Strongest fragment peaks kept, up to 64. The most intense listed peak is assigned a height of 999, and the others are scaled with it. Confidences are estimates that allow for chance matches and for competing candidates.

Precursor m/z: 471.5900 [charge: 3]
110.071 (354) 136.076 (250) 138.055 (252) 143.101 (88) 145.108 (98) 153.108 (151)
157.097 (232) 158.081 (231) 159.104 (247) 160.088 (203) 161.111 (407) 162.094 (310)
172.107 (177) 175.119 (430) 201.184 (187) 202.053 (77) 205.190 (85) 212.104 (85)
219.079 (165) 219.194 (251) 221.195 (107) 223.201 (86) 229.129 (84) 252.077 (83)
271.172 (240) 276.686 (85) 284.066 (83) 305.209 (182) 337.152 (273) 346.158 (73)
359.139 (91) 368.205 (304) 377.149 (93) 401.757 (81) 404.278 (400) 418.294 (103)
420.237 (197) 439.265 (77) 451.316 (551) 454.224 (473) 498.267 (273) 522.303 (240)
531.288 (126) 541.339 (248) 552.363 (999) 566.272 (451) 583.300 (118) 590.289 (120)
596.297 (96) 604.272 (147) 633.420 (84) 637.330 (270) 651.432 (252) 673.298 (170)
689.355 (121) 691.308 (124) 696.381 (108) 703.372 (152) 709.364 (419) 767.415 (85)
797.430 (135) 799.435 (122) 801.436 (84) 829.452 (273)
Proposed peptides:
1. AM(ox)ASINSAVTK(itraq8) (very high, 99%)
PTMs: oxidation on M2 and an iTRAQ 8-plex tag on K11
Chemical formula: C52[13C]7H105N16[15N]O20S
Monoisotopic mass: 1411.7648 Da
Mass error: -11.7 ppm
Bond coverage: 7 of 10
Precursor neutral mass: 1411.748 Da
Residues the ladder does not order: A1-M2, A3-S4, I5-N6
Matched peaks: 219.079 (b2), 276.686 (y2^2), 305.209 (intact tag), 359.139 (b4-18), 377.149 (b4), 451.316 (y1), 552.363 (y2), 604.272 (b6), 633.420 (y3-18), 651.432 (y3), 673.298 (b7-18), 691.308 (b7)

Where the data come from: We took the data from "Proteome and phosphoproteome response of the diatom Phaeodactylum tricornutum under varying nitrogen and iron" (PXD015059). The sample was prepared from Phaeodactylum tricornutum. Sample conditions: material: cells. The peptides come from proteins digested with trypsin. The spectra were recorded on LTQ Orbitrap Velos.